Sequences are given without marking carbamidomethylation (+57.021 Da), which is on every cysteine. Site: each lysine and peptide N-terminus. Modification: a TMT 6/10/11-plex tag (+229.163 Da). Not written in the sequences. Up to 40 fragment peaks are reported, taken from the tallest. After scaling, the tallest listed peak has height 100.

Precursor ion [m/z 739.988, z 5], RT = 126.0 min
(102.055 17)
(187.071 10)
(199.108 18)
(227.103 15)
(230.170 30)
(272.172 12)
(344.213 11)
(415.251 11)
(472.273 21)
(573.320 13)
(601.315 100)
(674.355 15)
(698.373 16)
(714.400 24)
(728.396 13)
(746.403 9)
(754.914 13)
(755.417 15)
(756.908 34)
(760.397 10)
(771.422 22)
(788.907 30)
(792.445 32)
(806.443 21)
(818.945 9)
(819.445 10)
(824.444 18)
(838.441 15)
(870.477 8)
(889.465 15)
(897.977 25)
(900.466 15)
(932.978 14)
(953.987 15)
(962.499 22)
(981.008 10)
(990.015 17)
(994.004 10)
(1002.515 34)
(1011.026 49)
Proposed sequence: NAGEIGEM[+15.9949]KDGVPEGTQLQAHRNPTYRPR 99%
PTMs: oxidation on M8 | Monoisotopic mass: 3694.9004 Da | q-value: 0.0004 | Precursor neutral mass: 3694.904 Da
Identified fragments: 102.055 Imm-E, 187.071 internal-GE, 199.108 internal-PT, 227.103 internal-PE, 230.170 tag ion, 272.172 y2, 344.213 b1, 415.251 b2, 472.273 b3, 573.320 a4, 601.315 b4, 674.355 y17^3, 698.373 y11^2, 714.400 b5, 746.403 y12-17^2, 754.914 y12^2, 755.417 y12^2 M+1, 760.397 b10^2, 771.422 b6, 788.907 b11^2, 818.945 y13^2, 819.445 y13^2 M+1, 838.441 b12^2, 889.465 y15-17^2, 897.977 y15^2, 900.466 b7, 953.987 y16-17^2, 962.499 y16^2, 1002.515 y17-17^2, 1011.026 y17^2

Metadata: The specimen is from Mus musculus. The sample: strain: C3H/10T1/2; material: cell lysate; extract: 4xS1m aptamer RNA pulldown, RNase A eluate. Enzyme used for proteolysis: trypsin. Instrument: LTQ Orbitrap Elite, HCD.